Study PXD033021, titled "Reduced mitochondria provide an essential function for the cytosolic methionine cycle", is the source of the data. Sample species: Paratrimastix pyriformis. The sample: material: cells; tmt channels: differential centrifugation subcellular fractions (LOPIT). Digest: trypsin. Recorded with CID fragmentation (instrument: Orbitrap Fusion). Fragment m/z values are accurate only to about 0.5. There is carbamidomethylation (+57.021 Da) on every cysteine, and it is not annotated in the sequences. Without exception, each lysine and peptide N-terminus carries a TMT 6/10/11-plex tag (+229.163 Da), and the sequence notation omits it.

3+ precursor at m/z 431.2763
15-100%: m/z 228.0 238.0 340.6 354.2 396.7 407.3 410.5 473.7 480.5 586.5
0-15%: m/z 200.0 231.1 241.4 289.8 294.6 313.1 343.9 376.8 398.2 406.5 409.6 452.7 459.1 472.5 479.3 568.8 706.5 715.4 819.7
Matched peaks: 586.5 (y3) | 480.5 (b2) | 706.5 (b4) | 354.2 (b4++) | 819.7 (b5) | 410.5 (b5++)
Match: IHPEIPK - good
Chemical formula: C55[13C]8H104N12[15N]2O14 | Calculated monoisotopic mass: 1290.8066 Da | Error: +0.4 ppm | Bonds covered: 3 of 6 | Stretches of unproven order: I1-H2, P3-E4, P6-K7